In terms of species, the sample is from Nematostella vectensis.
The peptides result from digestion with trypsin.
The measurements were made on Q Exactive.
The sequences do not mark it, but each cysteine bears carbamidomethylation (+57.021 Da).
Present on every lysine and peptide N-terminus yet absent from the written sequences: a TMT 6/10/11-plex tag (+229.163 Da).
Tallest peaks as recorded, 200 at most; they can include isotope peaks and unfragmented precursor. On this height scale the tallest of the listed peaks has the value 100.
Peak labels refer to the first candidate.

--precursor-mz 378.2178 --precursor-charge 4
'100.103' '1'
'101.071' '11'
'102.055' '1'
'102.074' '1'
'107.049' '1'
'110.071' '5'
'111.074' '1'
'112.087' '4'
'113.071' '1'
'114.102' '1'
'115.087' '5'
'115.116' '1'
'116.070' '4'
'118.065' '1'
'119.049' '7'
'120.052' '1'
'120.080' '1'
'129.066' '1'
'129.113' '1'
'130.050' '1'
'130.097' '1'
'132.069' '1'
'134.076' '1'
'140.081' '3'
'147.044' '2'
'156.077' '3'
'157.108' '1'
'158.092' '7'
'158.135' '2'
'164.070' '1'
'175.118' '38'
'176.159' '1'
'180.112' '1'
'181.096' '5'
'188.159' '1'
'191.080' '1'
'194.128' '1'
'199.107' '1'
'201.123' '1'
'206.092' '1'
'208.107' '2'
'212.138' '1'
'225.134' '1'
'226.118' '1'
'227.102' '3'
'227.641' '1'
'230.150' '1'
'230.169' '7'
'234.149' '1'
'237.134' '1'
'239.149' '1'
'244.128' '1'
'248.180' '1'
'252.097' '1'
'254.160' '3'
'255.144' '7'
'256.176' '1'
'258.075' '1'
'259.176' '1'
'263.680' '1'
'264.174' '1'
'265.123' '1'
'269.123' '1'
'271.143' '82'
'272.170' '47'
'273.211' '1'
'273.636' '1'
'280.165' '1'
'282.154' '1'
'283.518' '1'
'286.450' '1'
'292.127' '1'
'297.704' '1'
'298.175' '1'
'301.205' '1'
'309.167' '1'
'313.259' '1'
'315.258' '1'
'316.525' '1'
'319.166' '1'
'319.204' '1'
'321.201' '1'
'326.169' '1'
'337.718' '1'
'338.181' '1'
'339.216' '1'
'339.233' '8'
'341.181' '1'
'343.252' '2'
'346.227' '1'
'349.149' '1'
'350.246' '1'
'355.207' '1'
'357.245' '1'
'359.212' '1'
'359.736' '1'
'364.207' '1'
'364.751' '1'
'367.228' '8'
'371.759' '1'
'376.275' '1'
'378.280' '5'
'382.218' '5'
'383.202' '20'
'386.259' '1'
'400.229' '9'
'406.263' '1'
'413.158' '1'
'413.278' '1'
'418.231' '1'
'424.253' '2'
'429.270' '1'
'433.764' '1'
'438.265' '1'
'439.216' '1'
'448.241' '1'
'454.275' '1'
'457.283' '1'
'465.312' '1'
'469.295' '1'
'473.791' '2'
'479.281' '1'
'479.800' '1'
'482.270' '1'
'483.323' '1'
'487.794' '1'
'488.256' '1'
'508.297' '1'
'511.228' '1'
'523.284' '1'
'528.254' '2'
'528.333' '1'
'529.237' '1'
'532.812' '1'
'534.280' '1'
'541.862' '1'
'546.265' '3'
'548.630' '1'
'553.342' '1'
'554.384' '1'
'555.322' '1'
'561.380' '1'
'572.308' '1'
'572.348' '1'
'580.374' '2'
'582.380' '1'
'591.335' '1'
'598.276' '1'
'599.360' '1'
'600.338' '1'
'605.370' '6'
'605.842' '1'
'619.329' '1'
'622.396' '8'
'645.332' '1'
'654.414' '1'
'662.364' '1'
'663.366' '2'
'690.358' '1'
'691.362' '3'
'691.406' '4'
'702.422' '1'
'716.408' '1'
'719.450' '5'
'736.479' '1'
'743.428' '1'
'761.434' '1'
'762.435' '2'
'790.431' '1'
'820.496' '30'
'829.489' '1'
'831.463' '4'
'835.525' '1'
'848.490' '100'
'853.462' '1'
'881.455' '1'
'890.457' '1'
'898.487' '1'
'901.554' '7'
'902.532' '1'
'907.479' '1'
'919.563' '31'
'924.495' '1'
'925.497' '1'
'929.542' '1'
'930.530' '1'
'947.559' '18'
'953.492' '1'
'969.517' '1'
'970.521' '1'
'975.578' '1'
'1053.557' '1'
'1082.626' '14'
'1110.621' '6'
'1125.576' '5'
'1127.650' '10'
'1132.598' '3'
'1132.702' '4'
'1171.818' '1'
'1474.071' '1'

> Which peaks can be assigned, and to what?
848.490 -> b5, 272.170 -> y2, 175.118 -> y1, 919.563 -> a6, 820.496 -> a5, 383.202 -> y3-17, 947.559 -> b6, 1082.626 -> a7, 101.071 -> Imm-Q, 400.229 -> y3, 622.396 -> b3, 339.233 -> a1, 367.228 -> b1, 158.092 -> y1-17, 230.169 -> intact tag, 255.144 -> y2-17, 1110.621 -> b7, 605.370 -> b3-17, 719.450 -> b4, 110.071 -> Imm-H, 382.218 -> y3-18, 112.087 -> Imm-R-17, 831.463 -> b5-17, 227.102 -> int. PE, 254.160 -> y2-18, 546.265 -> y4-17, 157.108 -> y1-18, 199.107 -> int. PE-28, 702.422 -> b4-17, 929.542 -> b6-18, 482.270 -> int. VRPE, 292.127 -> int. YQ, 662.364 -> y5, 326.169 -> int. PEV, 102.055 -> Imm-E, 273.636 -> y4-17^2, 256.176 -> int. VR, 226.118 -> int. QP, 645.332 -> y5-17, 102.074 -> Imm-Q+i, 930.530 -> b6-17, 111.074 -> Imm-H+i, 129.113 -> Imm-R, 316.525 -> b6^3

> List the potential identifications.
{"HVRPEVYQPR": "99%"}

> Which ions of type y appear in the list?
y1, y2, y3 and y5.

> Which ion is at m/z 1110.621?
For m/z 1110.621, the assignment is b7: the first 7 residues (HVRPEVY), charge 1+.

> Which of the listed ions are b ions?
b1, b3, b4, b5, b6 and b7.